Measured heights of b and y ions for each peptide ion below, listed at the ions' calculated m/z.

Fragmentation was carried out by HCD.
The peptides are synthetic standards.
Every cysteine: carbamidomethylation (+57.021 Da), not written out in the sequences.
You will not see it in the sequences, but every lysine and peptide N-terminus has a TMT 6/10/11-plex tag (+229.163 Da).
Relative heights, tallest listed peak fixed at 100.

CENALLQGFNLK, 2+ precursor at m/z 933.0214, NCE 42
  376.276(84) y1
  390.201(63) b1
  489.360(32) y2
  519.243(52) b2
  603.403(24) y3
  633.286(86) b3
  704.323(100) b4
  750.471(8) y4
  807.493(22) y5
  817.408(66) b5
  930.492(21) b6
  935.551(9) y6
  1048.635(6) y7
  1058.550(8) b7
  1115.572(5) b8
  1161.719(2) y8
  1232.756(2) y9
  1262.640(1) b9
  1376.683(1) b10

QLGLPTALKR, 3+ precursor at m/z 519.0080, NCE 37
  175.119(55) y1
  266.692(3) y2 2+
  323.234(4) y3 2+
  358.229(49) b1
  358.753(7) y4 2+
  409.276(1) y5 2+
  457.803(42) y6 2+
  471.313(21) b2
  514.345(8) y7 2+
  528.334(87) b3
  532.377(3) y2
  542.856(32) y8 2+
  599.398(60) y9 2+
  641.418(100) b4
  645.461(4) y3
  690.953(50) b9 2+
  716.498(4) y4
  817.546(6) y5
  839.519(6) b6
  910.556(10) b7
  914.598(55) y6
  1023.640(6) b8
  1027.682(2) y7
  1084.704(14) y8
  1197.788(12) y9

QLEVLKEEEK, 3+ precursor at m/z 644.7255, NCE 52
  358.229(100) b1
  376.276(26) y1
  471.313(30) b2
  505.318(11) y2
  600.355(67) b3
  634.361(7) y3
  699.424(18) b4
  763.404(8) y4
  812.508(7) b5

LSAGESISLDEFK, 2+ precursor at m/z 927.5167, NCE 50
  343.254(100) b1
  376.276(32) y1
  430.286(84) b2
  501.323(34) b3
  523.344(13) y2
  558.345(40) b4
  652.387(6) y3
  687.387(56) b5
  756.393(11) y12 2+
  767.414(2) y4
  774.419(27) b6
  887.504(2) b7
  974.536(2) b8

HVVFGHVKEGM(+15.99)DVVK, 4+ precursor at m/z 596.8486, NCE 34
  184.118(3) b1 2+
  233.652(6) b2 2+
  283.187(7) b3 2+
  356.721(2) b4 2+
  367.229(95) b1
  376.276(93) y1
  385.232(7) b5 2+
  453.761(45) b6 2+
  454.952(16) b8 3+
  466.298(100) b2
  475.344(85) y2
  497.966(15) b9 3+
  503.295(11) b7 2+
  516.973(13) b10 3+
  539.313(4) y10 3+
  565.366(67) b3
  565.985(4) b11 3+
  574.413(39) y3
  604.327(18) b12 3+
  607.343(3) y12 3+
  637.350(4) b13 3+
  681.924(8) b8 2+
  689.440(22) y4
  690.402(19) y8 2+
  712.434(37) b4
  739.936(9) y9 2+
  746.445(5) b9 2+
  769.456(88) b5
  774.956(4) b10 2+
  808.466(3) y10 2+
  836.475(3) y5
  905.987(3) b12 2+
  906.515(10) b6
  1005.583(5) b7
  1022.539(3) y7

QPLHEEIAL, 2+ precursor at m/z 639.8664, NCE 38
  132.102(1) y1
  203.139(3) y2
  353.216(49) b4 2+
  358.229(16) b1
  417.737(68) b5 2+
  455.282(3) b2
  482.258(100) b6 2+
  538.801(8) b7 2+
  568.366(35) b3
  574.308(3) y5
  705.424(7) b4
  834.467(2) b5
  963.510(2) b6